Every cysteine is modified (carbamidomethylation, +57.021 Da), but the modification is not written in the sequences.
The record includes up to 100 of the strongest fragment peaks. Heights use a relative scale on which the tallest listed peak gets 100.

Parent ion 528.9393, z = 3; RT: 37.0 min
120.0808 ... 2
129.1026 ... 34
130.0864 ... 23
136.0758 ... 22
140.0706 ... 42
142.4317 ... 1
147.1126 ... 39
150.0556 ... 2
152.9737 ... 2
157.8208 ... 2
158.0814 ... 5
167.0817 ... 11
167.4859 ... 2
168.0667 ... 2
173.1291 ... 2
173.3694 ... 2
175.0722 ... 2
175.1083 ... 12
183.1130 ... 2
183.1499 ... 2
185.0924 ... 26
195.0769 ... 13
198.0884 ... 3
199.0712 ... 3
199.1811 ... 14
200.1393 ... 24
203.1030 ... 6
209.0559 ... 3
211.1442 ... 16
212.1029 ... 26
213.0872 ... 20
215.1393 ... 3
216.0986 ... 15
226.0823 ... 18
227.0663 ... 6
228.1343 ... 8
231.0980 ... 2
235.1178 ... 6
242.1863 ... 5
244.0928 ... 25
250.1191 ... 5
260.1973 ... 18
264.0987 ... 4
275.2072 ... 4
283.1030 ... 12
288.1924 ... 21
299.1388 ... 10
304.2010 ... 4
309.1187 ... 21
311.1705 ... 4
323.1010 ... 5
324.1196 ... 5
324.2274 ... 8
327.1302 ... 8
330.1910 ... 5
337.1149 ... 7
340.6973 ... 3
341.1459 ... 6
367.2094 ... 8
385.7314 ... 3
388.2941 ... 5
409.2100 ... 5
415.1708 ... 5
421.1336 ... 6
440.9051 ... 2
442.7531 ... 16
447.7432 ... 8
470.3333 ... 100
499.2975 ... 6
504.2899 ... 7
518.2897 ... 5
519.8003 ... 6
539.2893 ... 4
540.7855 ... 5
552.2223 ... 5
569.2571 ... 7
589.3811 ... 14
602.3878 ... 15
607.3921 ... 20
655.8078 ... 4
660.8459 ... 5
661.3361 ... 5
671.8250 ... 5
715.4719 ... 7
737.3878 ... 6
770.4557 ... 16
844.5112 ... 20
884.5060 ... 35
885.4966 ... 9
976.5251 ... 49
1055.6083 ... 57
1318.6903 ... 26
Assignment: ETNENINYHPLIK
Est. probability: 99%
Also possible: nothing close
Precursor error: +1.1 ppm
Matched intensity: 36%
Cleavages seen: 8 of 12
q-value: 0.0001
Observed mass: 1583.796 Da
Order not shown by the fragments: E1-T2, N3-N5, P10-L11
Matched peaks: 129.10 is y1-H2O; 130.09 is y1-NH3; 136.08 is imm. Y; 147.11 is y1; 203.10 is a2; 213.09 is b2-H2O; 231.10 is b2; 242.19 is y2-H2O; 260.20 is y2; 304.20 is y5^2; 324.23 is int. PLI; 327.13 is b3-H2O; 385.73 is y6^2; 415.17 is int. NYH; 442.75 is y7^2; 470.33 is y4; 499.30 is y8^2; 607.39 is y5; 770.46 is y6; 884.51 is y7

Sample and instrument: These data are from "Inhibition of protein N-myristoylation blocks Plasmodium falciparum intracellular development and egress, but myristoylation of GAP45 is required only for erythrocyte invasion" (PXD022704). The sample was prepared from Plasmodium falciparum 3D7. Conditions of this sample: strain: 3D7; material: schizont-stage parasites (saponin-lysed infected erythrocytes); treatment: vehicle (DMSO); time: 11 hours labelling, 34 to 45 hours post-invasion; medium: RPMI 1640 with Albumax II; extract: YnMyr-labelled proteins, neutravidin enriched. Peptides were produced with trypsin as the protease. Tandem mass spectra were obtained on Q Exactive.